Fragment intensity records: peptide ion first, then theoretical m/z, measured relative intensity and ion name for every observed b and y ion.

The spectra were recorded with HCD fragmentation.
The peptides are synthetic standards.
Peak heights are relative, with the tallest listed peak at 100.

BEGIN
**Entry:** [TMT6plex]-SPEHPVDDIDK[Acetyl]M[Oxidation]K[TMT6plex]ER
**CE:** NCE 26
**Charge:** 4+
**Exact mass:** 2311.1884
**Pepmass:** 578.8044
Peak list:
[175.119,4] y1+
[317.202,3] b1+
[340.682,47] b4++
[389.208,4] b5++
[438.742,10] b6++
[489.784,24] y5++
[496.256,5] b7++
[543.298,39] b3+
[544.954,100] y11+++
[547.297,3] y6++
[553.769,10] b8++
[590.640,5] y12+++
[603.839,10] y7++
[661.353,6] y8++
[666.005,1] y14+++
[667.825,17] b10++
[680.357,54] b4+
[713.366,3] b14+++
[718.866,29] y9++
[768.400,10] y10++
[816.927,33] y11++
END

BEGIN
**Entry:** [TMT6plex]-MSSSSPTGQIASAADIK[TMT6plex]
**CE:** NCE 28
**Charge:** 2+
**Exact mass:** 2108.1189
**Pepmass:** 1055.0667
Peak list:
[361.211,16] b1+
[376.276,47] y1+
[448.243,8] b2+
[489.360,100] y2+
[535.275,9] b3+
[604.387,14] y3+
[622.307,13] b4+
[675.424,18] y4+
[700.901,10] y12++
[709.339,50] b5+
[833.493,18] y6+
[904.530,31] y7+
[907.439,12] b7+
[1017.614,16] y8+
[1092.519,16] b9+
[1202.694,11] y10+
[1205.603,21] b10+
[1276.641,19] b11+
[1400.795,25] y12+
[1620.774,32] b15+
END

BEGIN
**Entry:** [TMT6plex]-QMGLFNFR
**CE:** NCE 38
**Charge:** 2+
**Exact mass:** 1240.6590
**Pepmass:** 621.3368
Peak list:
[175.119,83] y1+
[322.187,17] y2+
[358.229,82] b1+
[436.230,10] y3+
[489.269,24] b2+
[546.291,71] b3+
[583.299,15] y4+
[659.375,100] b4+
[696.383,5] y5+
[753.404,30] y6+
[806.443,40] b5+
[884.445,43] y7+
[920.486,41] b6+
END

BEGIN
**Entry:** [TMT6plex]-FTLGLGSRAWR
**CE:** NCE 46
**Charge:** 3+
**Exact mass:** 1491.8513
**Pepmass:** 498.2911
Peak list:
[175.119,77] y1+
[294.672,2] y4++
[338.188,3] y5++
[361.198,13] y2+
[366.699,4] y6++
[377.239,61] b1+
[423.241,4] y7++
[432.235,30] y3+
[451.751,5] y8++
[478.286,100] b2+
[508.293,6] y9++
[531.319,6] b8++
[558.817,11] y10++
[591.370,26] b3+
[648.392,69] b4+
[659.877,3] b10++
[732.390,4] y6+
[761.476,5] b5+
[818.497,4] b6+
[845.474,2] y7+
[902.495,7] y8+
[905.529,3] b7+
[1015.580,3] y9+
[1116.627,3] y10+
END

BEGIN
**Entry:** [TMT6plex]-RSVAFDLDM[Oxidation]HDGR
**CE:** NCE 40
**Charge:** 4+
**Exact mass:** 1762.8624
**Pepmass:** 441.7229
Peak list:
[175.119,12] y1+
[193.639,4] b1++
[232.140,47] y2+
[237.155,5] b2++
[242.617,22] y4++
[286.690,3] b3++
[316.134,2] y5++
[322.208,7] b4++
[347.167,35] y3+
[386.271,2] b1+
[395.742,9] b5++
[453.256,100] b6++
[484.226,13] y4+
[509.798,6] b7++
[567.311,26] b8++
[572.372,1] b3+
[643.409,5] b4+
[790.477,2] b5+
[795.383,1] b12++
[905.504,10] b6+
[1133.615,2] b8+
END

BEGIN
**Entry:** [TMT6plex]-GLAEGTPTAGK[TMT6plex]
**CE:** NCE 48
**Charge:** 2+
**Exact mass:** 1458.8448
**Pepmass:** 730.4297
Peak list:
[287.192,100] b1+
[376.276,19] y1+
[400.276,73] b2+
[433.297,27] y2+
[471.313,38] b3+
[504.334,17] y3+
[600.355,28] b4+
[605.382,6] y4+
[657.377,24] b5+
[702.435,20] y5+
[758.425,8] b6+
[803.482,1] y6+
[860.504,2] y7+
[956.525,1] b8+
END

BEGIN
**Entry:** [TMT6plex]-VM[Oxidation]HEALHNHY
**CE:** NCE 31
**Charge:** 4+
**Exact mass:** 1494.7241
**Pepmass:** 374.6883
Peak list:
[182.081,49] y1+
[285.625,21] y4++
[307.170,24] b3++
[319.140,31] y2+
[329.239,100] b1+
[340.826,7] y8+++
[342.167,8] y5++
[371.691,54] b4++
[377.685,4] y6++
[407.210,43] b5++
[433.183,36] y3+
[442.206,9] y7++
[463.752,5] b6++
[476.274,27] b2+
[510.736,8] y8++
[532.281,3] b7++
[570.242,24] y4+
[589.303,7] b8++
[613.333,12] b3+
[683.326,6] y5+
[742.376,6] b4+
[754.363,8] y6+
[813.413,13] b5+
[883.406,4] y7+
[926.497,16] b6+
END